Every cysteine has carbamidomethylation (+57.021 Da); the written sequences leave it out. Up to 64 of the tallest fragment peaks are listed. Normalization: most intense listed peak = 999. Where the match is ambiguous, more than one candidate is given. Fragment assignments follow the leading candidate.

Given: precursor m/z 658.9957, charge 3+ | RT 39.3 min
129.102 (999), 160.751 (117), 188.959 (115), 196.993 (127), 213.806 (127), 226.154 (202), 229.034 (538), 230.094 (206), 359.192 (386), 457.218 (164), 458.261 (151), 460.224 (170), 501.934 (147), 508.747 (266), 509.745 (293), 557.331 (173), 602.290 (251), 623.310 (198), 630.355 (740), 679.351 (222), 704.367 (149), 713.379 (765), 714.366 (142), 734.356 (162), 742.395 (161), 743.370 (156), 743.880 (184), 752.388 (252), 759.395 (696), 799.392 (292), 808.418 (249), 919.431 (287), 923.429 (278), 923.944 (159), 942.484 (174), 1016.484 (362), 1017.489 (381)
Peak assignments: 359.192 b3, 458.261 b4, 460.224 internal-VVM[+15.9949]N, 508.747 b9-NH3^2+, 557.331 b5, 704.367 b6, 713.379 y7, 923.944 y17^2+, 942.484 y9, 1016.484 b9-NH3, 1017.489 b9-NH3 isotope
Leading candidate: KTEVVM[+15.9949]NSQQTPVGTPKD
Assignment confidence: 90%
Precursor error: -3.8 ppm
Explained intensity: 30%
From protein: Paralemmin-1 (PALM, O75781)

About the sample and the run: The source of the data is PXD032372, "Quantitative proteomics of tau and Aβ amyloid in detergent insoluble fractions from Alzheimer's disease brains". The sample was obtained from Homo sapiens. Sample conditions: material: frontal cortex; clinical group: Alzheimer's disease. Digestion protease: Lys-N. Fragment spectra were generated by HCD and measured on Orbitrap Eclipse.